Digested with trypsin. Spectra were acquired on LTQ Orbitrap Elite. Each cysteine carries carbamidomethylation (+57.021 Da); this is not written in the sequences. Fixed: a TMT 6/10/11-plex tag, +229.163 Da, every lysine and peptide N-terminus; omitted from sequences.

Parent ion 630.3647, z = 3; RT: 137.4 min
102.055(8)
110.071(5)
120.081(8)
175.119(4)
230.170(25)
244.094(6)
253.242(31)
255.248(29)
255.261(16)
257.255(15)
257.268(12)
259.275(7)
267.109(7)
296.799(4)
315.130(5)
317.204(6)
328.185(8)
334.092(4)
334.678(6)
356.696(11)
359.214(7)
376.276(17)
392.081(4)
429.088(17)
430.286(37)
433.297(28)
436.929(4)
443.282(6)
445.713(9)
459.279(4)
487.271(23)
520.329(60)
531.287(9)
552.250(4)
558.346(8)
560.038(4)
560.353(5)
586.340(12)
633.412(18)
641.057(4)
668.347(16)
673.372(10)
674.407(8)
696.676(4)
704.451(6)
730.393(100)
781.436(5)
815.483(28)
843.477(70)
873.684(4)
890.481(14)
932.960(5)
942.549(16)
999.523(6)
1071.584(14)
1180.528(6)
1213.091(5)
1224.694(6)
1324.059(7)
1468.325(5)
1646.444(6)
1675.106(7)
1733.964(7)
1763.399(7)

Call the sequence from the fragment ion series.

Precursor (3+) at m/z 630.3647: neutral mass 1888.072 Da.

For the y series, read from the C-terminus and start from water plus a proton (19.018):
y1 376.276: +357.258 = K(+229.16)
y2 433.297: +57.021 = G
y3 520.329: +87.032 = S
y4 633.412: +113.083 = L/I
y5 704.451: +71.039 = A
Going from the last y ion to the whole peptide (MH+): 1184.63 = residues not identified by this step

b ladder (N-terminus first), start = proton (1.007):
b1 359.214: +358.207 = E with the terminal +229.16
b2 487.271: +128.057 = Q
b3 586.340: +99.069 = V
b4 673.372: +87.032 = S
b5 730.393: +57.021 = G
b6 843.477: +113.084 = L/I
b7 942.549: +99.072 = V
b8 1071.584: +129.035 = E

b 1071.584 plus y 704.451 differs from the neutral mass plus two protons by 114.05 = N

Matched to EQVSGLVENALSGK, 1888.067 Da calc. Caveat: nothing in these steps tells L from I.

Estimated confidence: almost certain, 99%
Peak labels: E immonium = 102.055 | intact tag = 230.170 | internal EN = 244.094 | internal ENA = 315.130 | b1 = 359.214 | y1 = 376.276 | y2 = 433.297 | a2 = 459.279 | b2 = 487.271 | y3 = 520.329 | a3 = 558.346 | b3 = 586.340 | y4 = 633.412 | b4 = 673.372 | y5 = 704.451 | b5 = 730.393 | a6 = 815.483 | b6 = 843.477 | b7 = 942.549 | b8 = 1071.584
Probable second peptide in the scan: SLPFTDAFIHEVQR (3+, m/z 630.34): y1 = 175.119 | b2 = 430.286 | y4 = 531.287 | y5 = 668.347 | b4 = 674.407 | y6 = 781.436 | b6 = 890.481